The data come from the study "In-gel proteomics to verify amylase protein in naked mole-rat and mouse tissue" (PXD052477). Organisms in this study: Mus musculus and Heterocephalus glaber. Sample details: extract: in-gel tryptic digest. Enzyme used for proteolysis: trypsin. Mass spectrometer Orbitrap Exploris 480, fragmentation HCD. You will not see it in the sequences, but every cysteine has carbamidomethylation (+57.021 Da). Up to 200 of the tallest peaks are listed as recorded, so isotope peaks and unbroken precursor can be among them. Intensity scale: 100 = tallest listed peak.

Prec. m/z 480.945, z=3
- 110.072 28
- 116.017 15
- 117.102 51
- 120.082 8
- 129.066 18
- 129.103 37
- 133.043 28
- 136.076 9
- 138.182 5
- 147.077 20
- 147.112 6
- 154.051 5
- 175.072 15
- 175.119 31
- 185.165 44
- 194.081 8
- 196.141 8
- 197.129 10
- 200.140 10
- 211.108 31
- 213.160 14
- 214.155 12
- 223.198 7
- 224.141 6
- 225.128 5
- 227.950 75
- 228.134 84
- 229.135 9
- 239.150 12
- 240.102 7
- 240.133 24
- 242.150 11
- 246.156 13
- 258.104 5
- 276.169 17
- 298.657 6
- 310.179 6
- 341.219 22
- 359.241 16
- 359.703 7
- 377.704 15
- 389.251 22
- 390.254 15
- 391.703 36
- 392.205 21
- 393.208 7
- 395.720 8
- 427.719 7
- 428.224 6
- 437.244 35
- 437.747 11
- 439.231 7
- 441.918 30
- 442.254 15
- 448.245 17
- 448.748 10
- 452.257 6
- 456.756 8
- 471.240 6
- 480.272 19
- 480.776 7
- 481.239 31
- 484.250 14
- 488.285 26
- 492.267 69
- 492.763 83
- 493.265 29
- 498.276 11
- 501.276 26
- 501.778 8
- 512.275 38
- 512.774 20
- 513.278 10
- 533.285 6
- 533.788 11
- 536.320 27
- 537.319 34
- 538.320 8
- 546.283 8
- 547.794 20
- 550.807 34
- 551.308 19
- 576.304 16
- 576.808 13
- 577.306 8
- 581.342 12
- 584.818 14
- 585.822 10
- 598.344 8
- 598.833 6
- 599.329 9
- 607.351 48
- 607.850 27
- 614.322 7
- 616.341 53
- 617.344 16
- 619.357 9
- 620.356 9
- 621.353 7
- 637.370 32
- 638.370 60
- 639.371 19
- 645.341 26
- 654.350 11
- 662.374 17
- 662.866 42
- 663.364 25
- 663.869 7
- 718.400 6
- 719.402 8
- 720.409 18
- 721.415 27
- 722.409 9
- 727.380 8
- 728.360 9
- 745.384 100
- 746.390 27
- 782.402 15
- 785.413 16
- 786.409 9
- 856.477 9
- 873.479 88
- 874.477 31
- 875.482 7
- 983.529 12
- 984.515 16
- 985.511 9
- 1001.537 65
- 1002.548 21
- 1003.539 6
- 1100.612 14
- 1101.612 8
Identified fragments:
mz,ion
175.12,y1
246.16,y2
359.24,y3
488.29,y4
616.34,y5
745.38,y6
873.48,y7
437.24,y7²⁺
1001.54,y8
501.28,y8²⁺
1100.61,y9
550.81,y9²⁺
607.35,y10²⁺
228.13,b2
341.22,b3
598.34,b10²⁺
727.38,y6-H2O
728.36,y6-NH3
983.53,y8-H2O
984.52,y8-NH3
492.27,y8-H2O²⁺
492.76,y8-NH3²⁺
598.83,y10-NH3²⁺
662.37,y11-H2O²⁺
662.87,y11-NH3²⁺
211.11,b2-NH3
533.29,b9-NH3²⁺
200.14,a2
185.17,int. LV-CO
213.16,int. LV
214.16,int. QL-CO
242.15,int. QL
229.14,b2 13C
437.75,y7²⁺ 13C
493.27,y8-NH3²⁺ 13C
501.78,y8²⁺ 13C
551.31,y9²⁺ 13C
607.85,y10²⁺ 13C
617.34,y5 13C
663.36,y11-NH3²⁺ 13C
663.87,y11-NH3²⁺ 13C2
746.39,y6 13C
874.48,y7 13C
875.48,y7 13C2
985.51,y8-NH3 13C
1002.55,y8 13C
1101.61,y9 13C
Suggested sequence: VQLVQKEQELAR (99%)
Theoretical neutral mass: 1439.8096 Da
Bonds covered: 10 of 11
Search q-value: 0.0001
Species: Mus musculus
Precursor neutral mass: 1439.813 Da
Residues the ladder does not order: V1-Q2